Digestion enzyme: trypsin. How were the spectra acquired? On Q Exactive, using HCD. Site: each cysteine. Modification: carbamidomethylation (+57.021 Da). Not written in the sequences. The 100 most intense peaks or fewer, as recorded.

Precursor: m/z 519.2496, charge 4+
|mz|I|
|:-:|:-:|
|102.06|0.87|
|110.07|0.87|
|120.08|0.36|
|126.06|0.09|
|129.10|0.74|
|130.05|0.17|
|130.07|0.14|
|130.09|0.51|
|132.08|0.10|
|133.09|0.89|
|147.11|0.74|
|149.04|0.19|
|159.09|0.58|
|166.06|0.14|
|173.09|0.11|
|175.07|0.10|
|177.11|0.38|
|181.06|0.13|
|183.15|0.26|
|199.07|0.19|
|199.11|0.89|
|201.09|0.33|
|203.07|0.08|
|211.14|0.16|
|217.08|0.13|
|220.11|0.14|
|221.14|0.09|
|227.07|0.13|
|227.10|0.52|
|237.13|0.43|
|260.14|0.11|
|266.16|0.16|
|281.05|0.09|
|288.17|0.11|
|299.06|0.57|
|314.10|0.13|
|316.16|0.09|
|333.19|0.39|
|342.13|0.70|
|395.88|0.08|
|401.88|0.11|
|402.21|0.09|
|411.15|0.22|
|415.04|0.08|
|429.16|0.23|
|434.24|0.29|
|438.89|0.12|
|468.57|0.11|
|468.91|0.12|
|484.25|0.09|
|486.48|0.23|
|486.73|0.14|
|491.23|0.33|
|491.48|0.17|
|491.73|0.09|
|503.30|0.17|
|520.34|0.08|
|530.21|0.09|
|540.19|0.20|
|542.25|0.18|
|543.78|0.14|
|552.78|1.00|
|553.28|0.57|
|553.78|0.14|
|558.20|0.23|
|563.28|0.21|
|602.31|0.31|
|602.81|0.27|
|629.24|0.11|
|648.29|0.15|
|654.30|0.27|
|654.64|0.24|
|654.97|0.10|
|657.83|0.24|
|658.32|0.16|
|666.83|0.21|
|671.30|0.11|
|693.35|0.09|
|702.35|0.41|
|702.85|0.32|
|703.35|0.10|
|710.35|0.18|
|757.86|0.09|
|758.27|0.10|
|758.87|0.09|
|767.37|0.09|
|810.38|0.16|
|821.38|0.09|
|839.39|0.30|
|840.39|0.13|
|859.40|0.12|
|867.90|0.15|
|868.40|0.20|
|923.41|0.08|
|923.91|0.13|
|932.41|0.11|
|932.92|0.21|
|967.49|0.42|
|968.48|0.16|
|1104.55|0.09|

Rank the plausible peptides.
LPEDSEAEVHKEFETWK
Match confidence: very strong, 99%

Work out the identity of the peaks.
102.06	imm E
110.07	imm H
120.08	imm F
129.10	y1-H2O
130.09	y1-NH3
147.11	y1
159.09	imm W
173.09	int. EA-CO
175.07	int. DS-CO
183.15	a2
199.07	int. SE-H2O
199.11	int. PE-CO
201.09	int. EA
203.07	int. DS
211.14	b2
217.08	int. SE
227.10	int. PE
237.13	int. VH
266.16	int. HK
316.16	y2-NH3
333.19	y2
342.13	int. PED
401.88	y9+++
402.21	y9+++ isotope
429.16	int. PEDS
434.24	y3
468.57	y11+++
468.91	y11+++ isotope
484.25	y7++
542.25	b5
543.78	y8-H2O++
552.78	y8++
553.28	y8++ isotope
553.78	y8++ 2nd isotope
558.20	int. PEDSE
563.28	y4
602.31	y9++
602.81	y9++ isotope
629.24	int. PEDSEA
654.30	y16+++
654.64	y16+++ isotope
654.97	y16+++ 2nd isotope
657.83	y10-H2O++
658.32	y10-H2O++ isotope
666.83	y10++
671.30	b6
693.35	y11-H2O++
702.35	y11++
702.85	y11++ isotope
703.35	y11++ 2nd isotope
710.35	y5
757.86	y12-H2O++
810.38	y13++
821.38	y6-H2O
839.39	y6
840.39	y6 isotope
859.40	y14-NH3++
867.90	y14++
868.40	y14++ isotope
923.41	y15-H2O++
923.91	y15-NH3++
932.41	y15++
967.49	y7
1104.55	y8

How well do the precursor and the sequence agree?
The m/z calculates to 519.2496, so the error is +0.1 ppm.

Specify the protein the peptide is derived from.
Cystein proteinase inhibitor protein salarin (salarin, Q70SU8), residues 22 to 38.